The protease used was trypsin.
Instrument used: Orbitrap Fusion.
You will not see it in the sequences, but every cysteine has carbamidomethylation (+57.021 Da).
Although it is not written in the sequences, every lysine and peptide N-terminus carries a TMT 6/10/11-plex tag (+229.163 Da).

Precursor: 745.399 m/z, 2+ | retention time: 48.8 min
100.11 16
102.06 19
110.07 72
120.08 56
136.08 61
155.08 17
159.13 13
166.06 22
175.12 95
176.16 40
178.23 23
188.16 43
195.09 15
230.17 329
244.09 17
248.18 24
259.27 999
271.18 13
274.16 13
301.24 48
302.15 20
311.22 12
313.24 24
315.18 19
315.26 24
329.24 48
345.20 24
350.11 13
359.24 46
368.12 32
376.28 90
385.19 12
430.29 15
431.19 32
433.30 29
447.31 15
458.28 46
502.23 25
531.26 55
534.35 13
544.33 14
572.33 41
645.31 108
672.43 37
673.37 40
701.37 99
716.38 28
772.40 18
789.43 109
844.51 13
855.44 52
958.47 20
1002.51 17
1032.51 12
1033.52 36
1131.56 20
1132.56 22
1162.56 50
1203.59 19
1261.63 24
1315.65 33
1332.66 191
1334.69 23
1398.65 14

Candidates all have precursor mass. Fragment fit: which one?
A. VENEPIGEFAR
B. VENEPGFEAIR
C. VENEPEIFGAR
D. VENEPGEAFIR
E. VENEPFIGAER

Option B.

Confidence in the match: confident
Ions assigned: 102.06 imm(E); 120.08 imm(F); 175.12 y1; 230.17 intact tag; 271.18 y2-17; 301.24 a1; 302.15 PGF internal; 329.24 b1; 359.24 y3; 430.29 a2; 431.19 EPGF internal; 458.28 b2; 502.23 PGFEA internal; 544.33 a3; 572.33 b3; 673.37 a4; 701.37 b4; 772.40 y7-17; 789.43 y7; 855.44 b6; 1002.51 b7; 1032.51 y9; 1131.56 b8; 1132.56 b8 13C